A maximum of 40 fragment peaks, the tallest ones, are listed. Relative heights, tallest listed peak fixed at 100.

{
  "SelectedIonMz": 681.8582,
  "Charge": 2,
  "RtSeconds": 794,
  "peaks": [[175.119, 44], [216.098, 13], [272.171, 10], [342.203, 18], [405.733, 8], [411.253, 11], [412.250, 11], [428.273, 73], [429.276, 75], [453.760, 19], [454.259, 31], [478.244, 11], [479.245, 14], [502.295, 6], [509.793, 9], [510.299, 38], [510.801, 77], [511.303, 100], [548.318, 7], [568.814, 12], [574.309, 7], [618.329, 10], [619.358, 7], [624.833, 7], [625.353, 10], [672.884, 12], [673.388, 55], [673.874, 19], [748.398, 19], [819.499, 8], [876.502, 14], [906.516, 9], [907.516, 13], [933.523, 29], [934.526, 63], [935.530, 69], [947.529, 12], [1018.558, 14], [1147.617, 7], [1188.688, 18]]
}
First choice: NTEAAKEAYPLR (prob. 99%)
PTMs: none
Calculated mass: 1361.6939 Da
Precursor mass error: +5.8 ppm
Explained intensity: 16%
Bonds covered: 9 of 11
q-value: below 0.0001
From protein: GreA/GreB family elongation factor (Amuc_0531, B2UNZ9)
Measured neutral mass: 1361.702 Da
Residues the ladder does not order: Y9-L11
Peaks accounted for: y1 at 175.119, b2 at 216.098, y9^2 at 509.793, y4 at 548.318, y10^2 at 574.309, y5 at 619.358, y11^2 at 624.833, y6 at 748.398, y7 at 876.502, y8 at 947.529, y9 at 1018.558, y10 at 1147.617

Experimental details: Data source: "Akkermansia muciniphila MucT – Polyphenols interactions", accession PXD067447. Taxonomy: Akkermansia muciniphila ATCC BAA-835. The sample: strain: MucT (ATCC BAA-835); material: cells; medium: basal medium; treatment: vehicle control; time: 21 h. The proteins were cleaved with trypsin. Precursors were fragmented using HCD; instrument: Orbitrap Exploris 480.